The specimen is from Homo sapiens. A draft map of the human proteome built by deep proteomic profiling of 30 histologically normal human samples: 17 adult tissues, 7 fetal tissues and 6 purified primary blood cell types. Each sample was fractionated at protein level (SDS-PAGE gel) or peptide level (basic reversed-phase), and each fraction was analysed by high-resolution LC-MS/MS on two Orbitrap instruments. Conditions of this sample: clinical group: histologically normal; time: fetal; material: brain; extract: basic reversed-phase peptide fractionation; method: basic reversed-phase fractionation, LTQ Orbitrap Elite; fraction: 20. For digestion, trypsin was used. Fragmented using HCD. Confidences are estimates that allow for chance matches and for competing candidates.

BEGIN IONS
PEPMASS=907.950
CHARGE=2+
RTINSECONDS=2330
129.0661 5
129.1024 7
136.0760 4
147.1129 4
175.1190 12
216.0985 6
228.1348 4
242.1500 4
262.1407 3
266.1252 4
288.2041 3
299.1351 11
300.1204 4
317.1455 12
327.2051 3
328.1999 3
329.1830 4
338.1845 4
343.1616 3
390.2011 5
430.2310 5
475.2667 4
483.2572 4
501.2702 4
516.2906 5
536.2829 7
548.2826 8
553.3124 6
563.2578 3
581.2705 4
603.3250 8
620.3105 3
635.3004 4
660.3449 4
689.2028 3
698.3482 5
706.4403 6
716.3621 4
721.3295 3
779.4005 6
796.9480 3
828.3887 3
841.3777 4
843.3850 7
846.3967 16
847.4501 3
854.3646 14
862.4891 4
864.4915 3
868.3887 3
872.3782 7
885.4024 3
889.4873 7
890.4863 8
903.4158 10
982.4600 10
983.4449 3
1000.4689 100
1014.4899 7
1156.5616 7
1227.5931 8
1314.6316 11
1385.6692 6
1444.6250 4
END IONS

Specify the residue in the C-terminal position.
K (lysine).

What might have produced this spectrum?
TSQIASAGVPGPGGSQSADK (very strong, 99%)

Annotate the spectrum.
int(AG) 129.0661 | y1-H2O 129.1024 | y1 147.1129 | int(SQ) 216.0985 | int(AGV) 228.1348 | int(QI) 242.1500 | y2 262.1407 | b3-H2O 299.1351 | b3-NH3 300.1204 | b3 317.1455 | int(SQI) 329.1830 | b4 430.2310 | b5-H2O 483.2572 | b5 501.2702 | y6 635.3004 | b8-H2O 698.3482 | b8 716.3621 | y9-H2O 828.3887 | y9 846.3967 | y10-H2O 885.4024 | y10 903.4158 | y11-H2O 982.4600 | y11-NH3 983.4449 | y11 1000.4689 | y13 1156.5616 | y14 1227.5931 | y15 1314.6316 | y16 1385.6692